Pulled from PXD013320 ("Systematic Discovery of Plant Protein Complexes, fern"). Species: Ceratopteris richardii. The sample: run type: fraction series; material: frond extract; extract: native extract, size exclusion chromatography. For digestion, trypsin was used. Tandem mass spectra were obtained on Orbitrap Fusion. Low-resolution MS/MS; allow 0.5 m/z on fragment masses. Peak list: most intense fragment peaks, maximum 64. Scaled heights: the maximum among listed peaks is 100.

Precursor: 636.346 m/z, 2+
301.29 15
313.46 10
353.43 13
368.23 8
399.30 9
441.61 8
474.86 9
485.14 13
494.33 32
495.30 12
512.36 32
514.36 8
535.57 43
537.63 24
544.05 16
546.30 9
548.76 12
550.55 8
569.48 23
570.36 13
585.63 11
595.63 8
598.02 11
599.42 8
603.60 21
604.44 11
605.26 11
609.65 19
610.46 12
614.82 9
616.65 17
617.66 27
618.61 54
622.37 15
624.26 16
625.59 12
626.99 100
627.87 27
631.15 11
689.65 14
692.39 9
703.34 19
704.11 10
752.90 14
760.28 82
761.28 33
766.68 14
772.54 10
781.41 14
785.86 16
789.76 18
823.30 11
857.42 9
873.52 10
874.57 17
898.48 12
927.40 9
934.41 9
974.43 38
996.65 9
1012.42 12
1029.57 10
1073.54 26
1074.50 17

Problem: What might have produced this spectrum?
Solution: VVVTIGASEDGPK (0.99)

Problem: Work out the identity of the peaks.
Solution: 301.29 [y3] | 399.30 [b4] | 494.33 [b5-H2O] | 495.30 [b5-H2O M+1] | 512.36 [b5] | 569.48 [b6] | 622.37 [b7-H2O] | 626.99 [precursor-H2O++] | 703.34 [y7] | 760.28 [y8] | 761.28 [y8 M+1] | 873.52 [y9] | 974.43 [y10] | 1073.54 [y11] | 1074.50 [y11 M+1]

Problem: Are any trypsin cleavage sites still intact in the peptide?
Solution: It has none.